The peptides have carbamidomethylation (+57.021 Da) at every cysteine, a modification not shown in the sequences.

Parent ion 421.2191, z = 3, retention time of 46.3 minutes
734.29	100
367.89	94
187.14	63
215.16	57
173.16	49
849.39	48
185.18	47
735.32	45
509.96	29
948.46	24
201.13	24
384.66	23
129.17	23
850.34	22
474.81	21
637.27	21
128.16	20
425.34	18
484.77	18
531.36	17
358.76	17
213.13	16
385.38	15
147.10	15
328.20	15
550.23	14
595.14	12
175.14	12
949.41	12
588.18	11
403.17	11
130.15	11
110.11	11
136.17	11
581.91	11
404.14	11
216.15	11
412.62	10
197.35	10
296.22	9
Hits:
- VTLVDPSCKDK - firm, 99%
Error: -2.3 ppm
Matched intensity: 59%
Backbone bonds with an ion: 8 of 10
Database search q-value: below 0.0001
Protein match: Melanoma-associated antigen B4 (Mageb4, A2A9R3)
Residues: 456-466
Measured neutral mass: 1260.635 Da
Assigned peaks:
734.29	100 [y6+]
367.89	94 [y6++]
187.14	63 [?]
215.16	57 [?]
173.16	49 [a2+]
849.39	48 [y7+]
185.18	47 [?]
735.32	45 [y6+ 13C]
509.96	29 [?]
948.46	24 [y8+]
201.13	24 [b2+]
384.66	23 [?]
129.17	23 [y1-H2O+]
850.34	22 [y7+ 13C]
474.81	21 [y8++]
637.27	21 [y5+]
128.16	20 [?]
425.34	18 [y7++]
484.77	18 [?]
531.36	17 [y9++]
358.76	17 [y6-H2O++]
213.13	16 [y5+++]
385.38	15 [?]
147.10	15 [y1+]
328.20	15 [?]
550.23	14 [y4+]
595.14	12 [?]
175.14	12 [?]
949.41	12 [y8+ 13C]
588.18	11 [?]
403.17	11 [?]
130.15	11 [?]
110.11	11 [?]
136.17	11 [?]
581.91	11 [y10++]
404.14	11 [?]
216.15	11 [?]
412.62	10 [?]
197.35	10 [?]
296.22	9 [b3-H2O+]

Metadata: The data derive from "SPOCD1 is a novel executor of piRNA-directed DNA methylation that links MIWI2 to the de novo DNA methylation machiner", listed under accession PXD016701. The sample under study is from Mus musculus. Recorded for this sample: material: foetal testis; time: embryonic day 16.5; genotype: wild type; treatment: benzonase; extract: anti-HA immunoprecipitation. enzyme=trypsin. MS/MS on Orbitrap Fusion Lumos, fragmentation by HCD. Fragments were measured at unit resolution, so match them within 0.5 m/z.